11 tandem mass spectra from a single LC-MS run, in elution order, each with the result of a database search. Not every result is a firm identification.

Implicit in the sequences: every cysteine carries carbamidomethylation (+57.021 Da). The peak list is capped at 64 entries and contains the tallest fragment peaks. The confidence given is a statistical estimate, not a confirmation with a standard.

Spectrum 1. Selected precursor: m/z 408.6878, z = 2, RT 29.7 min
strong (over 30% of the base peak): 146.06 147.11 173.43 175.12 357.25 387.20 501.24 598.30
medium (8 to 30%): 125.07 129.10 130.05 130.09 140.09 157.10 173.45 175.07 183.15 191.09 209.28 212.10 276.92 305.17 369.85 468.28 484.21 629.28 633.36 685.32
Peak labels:
y1: 175.12
a2: 191.09
y3: 387.20
y4-NH3: 484.21
y4: 501.24
y5: 598.30
y6: 685.32
Peptide: MSPNPDR
ID confidence: confident
Mods: none
Theoretical neutral mass: 815.3596 Da
Bond coverage: 5 of 6

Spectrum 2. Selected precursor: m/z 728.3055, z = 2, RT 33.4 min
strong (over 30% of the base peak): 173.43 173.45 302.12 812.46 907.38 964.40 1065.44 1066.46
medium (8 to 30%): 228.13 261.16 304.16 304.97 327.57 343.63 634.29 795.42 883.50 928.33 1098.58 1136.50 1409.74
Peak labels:
b3-H2O: 302.12
y2: 304.16
y5: 634.29
y8: 907.38
y9: 964.40
y10: 1065.44
y11: 1136.50
Peptide: STMATGGTDSQDER
ID confidence: probable
Mods: none
Theoretical neutral mass: 1454.5944 Da
Bond coverage: 6 of 13

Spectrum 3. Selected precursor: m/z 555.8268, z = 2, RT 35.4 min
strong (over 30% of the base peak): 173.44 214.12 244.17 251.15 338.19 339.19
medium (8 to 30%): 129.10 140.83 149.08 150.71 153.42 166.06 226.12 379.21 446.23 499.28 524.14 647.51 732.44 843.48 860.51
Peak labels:
y1-H2O: 129.10
b2: 251.15
b3: 379.21
y8^2: 499.28
y6: 732.44
y7-NH3: 843.48
y7: 860.51
Peptide: LHQLVMNKK
ID confidence: probable
Mods: none
Theoretical neutral mass: 1109.6379 Da
Bond coverage: 3 of 8

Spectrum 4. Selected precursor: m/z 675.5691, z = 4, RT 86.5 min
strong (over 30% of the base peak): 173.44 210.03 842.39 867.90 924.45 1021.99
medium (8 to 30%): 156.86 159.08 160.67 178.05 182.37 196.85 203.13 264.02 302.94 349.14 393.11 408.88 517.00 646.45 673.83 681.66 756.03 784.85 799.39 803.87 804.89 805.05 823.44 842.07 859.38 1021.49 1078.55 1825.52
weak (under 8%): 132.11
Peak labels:
b2: 159.08
y10^2: 673.83
y6-NH3: 799.39
y12^2: 803.87
y19^3: 805.05
b21^3: 842.39
y13-NH3^2: 859.38
y13^2: 867.90
y14^2: 924.45
y16^2: 1021.49
y16^2 iso1: 1021.99
Peptide: ASQEEIGHLQMEQCELLEDQRR
ID confidence: probable
Mods: only the fixed ones
Theoretical neutral mass: 2698.2439 Da
Bond coverage: 8 of 21

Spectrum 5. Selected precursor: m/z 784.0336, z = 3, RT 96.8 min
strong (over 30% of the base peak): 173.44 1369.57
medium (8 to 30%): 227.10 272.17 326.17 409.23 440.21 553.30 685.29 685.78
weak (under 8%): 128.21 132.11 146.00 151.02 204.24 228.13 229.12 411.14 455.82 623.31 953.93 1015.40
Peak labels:
b2: 229.12
y2: 272.17
internal-PEV: 326.17
y3: 409.23
internal-PEVN: 440.21
internal-PEVNI: 553.30
b6-H2O: 623.31
y11^2: 685.29
y8: 1015.40
y11: 1369.57
Peptide: LDSPEVNIIPEQDECMAHPR
ID confidence: probable
Mods: only the fixed ones
Theoretical neutral mass: 2349.0729 Da
Bond coverage: 5 of 19

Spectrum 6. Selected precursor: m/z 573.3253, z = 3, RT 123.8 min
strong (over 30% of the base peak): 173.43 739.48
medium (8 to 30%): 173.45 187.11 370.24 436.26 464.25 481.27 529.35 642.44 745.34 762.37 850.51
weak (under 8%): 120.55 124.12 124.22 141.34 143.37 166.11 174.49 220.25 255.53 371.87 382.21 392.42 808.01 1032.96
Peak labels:
y6^2: 370.24
internal-GPNL: 382.21
b5-NH3: 464.25
b5: 481.27
y4: 529.35
y5: 642.44
y6: 739.48
b8-H2O: 762.37
y7-NH3: 850.51
Peptide: VGPNLPDSAQPLQLLR
ID confidence: probable
Mods: none
Theoretical neutral mass: 1716.9523 Da
Bond coverage: 4 of 15

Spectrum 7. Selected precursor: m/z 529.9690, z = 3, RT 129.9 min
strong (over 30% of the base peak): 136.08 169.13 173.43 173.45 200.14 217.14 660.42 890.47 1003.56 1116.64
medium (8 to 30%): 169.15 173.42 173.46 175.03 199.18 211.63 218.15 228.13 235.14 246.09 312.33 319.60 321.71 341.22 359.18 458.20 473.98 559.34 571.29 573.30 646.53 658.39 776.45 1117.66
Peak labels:
a2: 217.14
internal-NLL: 341.22
b3: 359.18
y5: 660.42
y7: 890.47
y8: 1003.56
y9: 1116.64
Peptide: LMNLLIDDIRPFK
ID confidence: probable
Mods: none
Theoretical neutral mass: 1586.8854 Da
Bond coverage: 5 of 12

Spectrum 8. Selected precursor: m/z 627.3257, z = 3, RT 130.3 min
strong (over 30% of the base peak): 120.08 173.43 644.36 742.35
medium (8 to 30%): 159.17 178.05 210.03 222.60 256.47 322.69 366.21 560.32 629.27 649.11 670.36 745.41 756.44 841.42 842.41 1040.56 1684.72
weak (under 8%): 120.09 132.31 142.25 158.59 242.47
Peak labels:
F immonium: 120.08
y6^2: 322.69
b5: 629.27
y6: 644.36
b6: 742.35
y7: 745.41
b7: 841.42
Peptide: DTFHQIVFFTPADTIK
ID confidence: probable
Mods: none
Theoretical neutral mass: 1878.9516 Da
Bond coverage: 5 of 15

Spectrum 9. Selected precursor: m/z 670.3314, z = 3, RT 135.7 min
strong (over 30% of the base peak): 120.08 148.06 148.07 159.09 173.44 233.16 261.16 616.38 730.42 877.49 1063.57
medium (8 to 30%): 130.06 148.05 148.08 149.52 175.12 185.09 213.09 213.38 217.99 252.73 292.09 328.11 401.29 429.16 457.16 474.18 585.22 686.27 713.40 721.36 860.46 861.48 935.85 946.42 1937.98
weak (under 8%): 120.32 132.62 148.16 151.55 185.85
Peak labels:
F immonium: 120.08
W immonium: 159.09
y1: 175.12
internal-PD-CO: 185.09
internal-PD: 213.09
a2: 233.16
b2: 261.16
internal-PDD: 328.11
y3: 401.29
internal-TPDD: 429.16
internal-PDDEQ: 585.22
y5: 616.38
y6-NH3: 713.40
y6: 730.42
y7-NH3: 860.46
y7: 877.49
b8: 946.42
y8: 1063.57
Peptide: FITPDDEQWFNSQLIR
ID confidence: probable
Mods: none
Theoretical neutral mass: 2007.9690 Da
Bond coverage: 7 of 15

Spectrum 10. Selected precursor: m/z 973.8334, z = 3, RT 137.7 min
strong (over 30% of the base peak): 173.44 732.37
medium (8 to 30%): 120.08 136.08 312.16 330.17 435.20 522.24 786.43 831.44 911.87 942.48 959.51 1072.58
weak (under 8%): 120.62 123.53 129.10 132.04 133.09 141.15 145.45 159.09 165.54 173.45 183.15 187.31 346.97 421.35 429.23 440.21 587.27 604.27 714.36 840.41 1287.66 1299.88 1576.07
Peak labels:
F immonium: 120.08
y1-H2O: 129.10
b3-H2O: 312.16
b3: 330.17
b4: 429.23
y3: 435.20
y4: 522.24
y6-H2O: 714.36
y6: 732.37
y7: 831.44
b9-H2O: 840.41
y8-NH3: 942.48
y8: 959.51
y9: 1072.58
y11: 1287.66
Peptide: VTEVADATAGNTLLEFSQLQVPLSCQK
ID confidence: probable
Mods: only the fixed ones
Theoretical neutral mass: 2918.4695 Da
Bond coverage: 9 of 26

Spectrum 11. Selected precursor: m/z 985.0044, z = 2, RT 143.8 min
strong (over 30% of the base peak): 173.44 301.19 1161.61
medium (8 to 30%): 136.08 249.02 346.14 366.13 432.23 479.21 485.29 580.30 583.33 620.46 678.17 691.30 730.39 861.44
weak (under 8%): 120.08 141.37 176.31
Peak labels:
F immonium: 120.08
Y immonium: 136.08
y3: 301.19
internal-DVM: 346.14
internal-SYD: 366.13
y4: 432.23
b4: 479.21
internal-PFGPLA: 583.33
y11: 1161.61
Peptide: LSYDVMVPFGPLAFMPGK
ID confidence: possible

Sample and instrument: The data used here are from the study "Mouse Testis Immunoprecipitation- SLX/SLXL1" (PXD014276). The sample was taken from Mus musculus. The sample: material: testis lysate; treatment: SLX/SLXL1 antibody immunoprecipitation. Digestion protease: trypsin. The fragmentation method was HCD.